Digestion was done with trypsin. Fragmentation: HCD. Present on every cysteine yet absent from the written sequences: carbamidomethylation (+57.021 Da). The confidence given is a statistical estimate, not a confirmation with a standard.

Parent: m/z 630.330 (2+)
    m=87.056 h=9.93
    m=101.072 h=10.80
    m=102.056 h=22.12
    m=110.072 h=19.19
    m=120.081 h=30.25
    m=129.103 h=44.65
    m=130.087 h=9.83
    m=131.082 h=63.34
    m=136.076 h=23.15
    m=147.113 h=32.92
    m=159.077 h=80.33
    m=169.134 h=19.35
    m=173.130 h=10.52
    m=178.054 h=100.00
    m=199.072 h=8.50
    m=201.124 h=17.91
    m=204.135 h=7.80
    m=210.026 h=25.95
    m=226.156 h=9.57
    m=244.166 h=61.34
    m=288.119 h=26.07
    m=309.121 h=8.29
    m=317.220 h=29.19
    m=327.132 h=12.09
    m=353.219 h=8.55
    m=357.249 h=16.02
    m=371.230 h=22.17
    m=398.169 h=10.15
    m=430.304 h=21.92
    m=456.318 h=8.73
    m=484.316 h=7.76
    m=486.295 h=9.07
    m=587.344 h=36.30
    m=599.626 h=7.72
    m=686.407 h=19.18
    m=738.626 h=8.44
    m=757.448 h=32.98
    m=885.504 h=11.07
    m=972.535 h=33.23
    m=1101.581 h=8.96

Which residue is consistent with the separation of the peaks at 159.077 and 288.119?
The peaks are 129.042 apart, matching glutamate (E) with residue mass 129.043.

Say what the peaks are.
147.11 -> y1 | 244.17 -> y2 | 357.25 -> y3 | 486.30 -> y4 | 587.34 -> y5 | 686.41 -> y6 | 757.45 -> y7 | 885.50 -> y8 | 972.54 -> y9 | 1101.58 -> y10 | 159.08 -> b2 | 288.12 -> b3 | 129.10 -> y1-H2O | 130.09 -> y1-NH3 | 226.16 -> y2-H2O | 131.08 -> a2 | 173.13 -> internal VT-CO | 201.12 -> internal VT | 101.07 -> imm. Q | 102.06 -> imm. E

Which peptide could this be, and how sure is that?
{"SAESQAVTELPK": "almost certain, 99%"}

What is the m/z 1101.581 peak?
The peak at m/z 1101.581 belongs to y10, i.e. the last 10 residues (ESQAVTELPK), charge 1+.

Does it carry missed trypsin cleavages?
No missed cleavages.